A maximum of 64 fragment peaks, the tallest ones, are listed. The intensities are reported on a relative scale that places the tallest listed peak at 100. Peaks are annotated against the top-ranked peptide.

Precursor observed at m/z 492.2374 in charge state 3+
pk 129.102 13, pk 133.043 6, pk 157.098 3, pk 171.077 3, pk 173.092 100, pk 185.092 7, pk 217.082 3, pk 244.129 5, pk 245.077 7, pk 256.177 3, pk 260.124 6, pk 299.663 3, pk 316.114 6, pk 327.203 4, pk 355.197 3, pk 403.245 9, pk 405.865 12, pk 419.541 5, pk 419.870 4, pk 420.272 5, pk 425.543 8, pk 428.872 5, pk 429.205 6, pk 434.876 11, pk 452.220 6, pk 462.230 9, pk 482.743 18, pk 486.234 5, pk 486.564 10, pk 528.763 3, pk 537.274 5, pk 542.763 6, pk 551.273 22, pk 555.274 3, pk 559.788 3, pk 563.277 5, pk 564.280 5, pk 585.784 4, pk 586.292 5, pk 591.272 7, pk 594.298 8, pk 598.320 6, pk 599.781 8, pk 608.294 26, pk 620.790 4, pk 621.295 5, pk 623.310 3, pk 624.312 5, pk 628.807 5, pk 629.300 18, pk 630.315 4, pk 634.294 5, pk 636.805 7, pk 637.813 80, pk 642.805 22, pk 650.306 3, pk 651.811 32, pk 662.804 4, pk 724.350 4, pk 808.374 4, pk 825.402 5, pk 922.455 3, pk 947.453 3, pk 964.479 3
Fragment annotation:
173.092	y2
260.124	y3
724.350	y7
825.402	y8
256.177	b2
403.245	b3
563.277	b4
650.306	b5
808.374	b7
964.479	b8
482.743	b8++
551.273	b9++
608.294	b10++
651.811	b11++
947.453	b8-NH3
542.763	b9-NH3++
599.781	b10-NH3++
642.805	b11-H2O++
486.234	p-H2O+++
486.564	p-NH3+++
157.098	int. SP-CO
185.092	int. SP
133.043	C(cam) immonium
Peptide: RVFC(+57.02)STGRHNSPG
Reliability: 99%
Modifications: carbamidomethylation on C4
Monoisotopic mass: 1473.6895 Da
Precursor mass error: +0.6 ppm
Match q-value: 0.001
From protein: Histone deacetylase complex subunit SAP18 (LOC113498124, A0A7E5W004)
Protein positions: 30-42
Protein's organism: Trichoplusia ni
Measured neutral mass: 1473.690 Da

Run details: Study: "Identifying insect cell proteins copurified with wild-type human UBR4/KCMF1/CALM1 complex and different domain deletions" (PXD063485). Species sampled: Trichoplusia ni. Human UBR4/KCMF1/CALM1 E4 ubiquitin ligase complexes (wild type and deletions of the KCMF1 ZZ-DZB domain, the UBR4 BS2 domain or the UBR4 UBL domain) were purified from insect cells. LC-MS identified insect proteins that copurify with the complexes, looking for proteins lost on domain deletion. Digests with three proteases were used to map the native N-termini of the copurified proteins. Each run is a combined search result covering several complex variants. Experimental condition: strain: High Five cells; material: purified recombinant human UBR4/KCMF1/CALM1 complex with copurified insect proteins; extract: HisTrap affinity and size-exclusion purification. Protein cleavage by Asp-N. The instrument was Orbitrap Exploris 480, and the fragmentation method was HCD.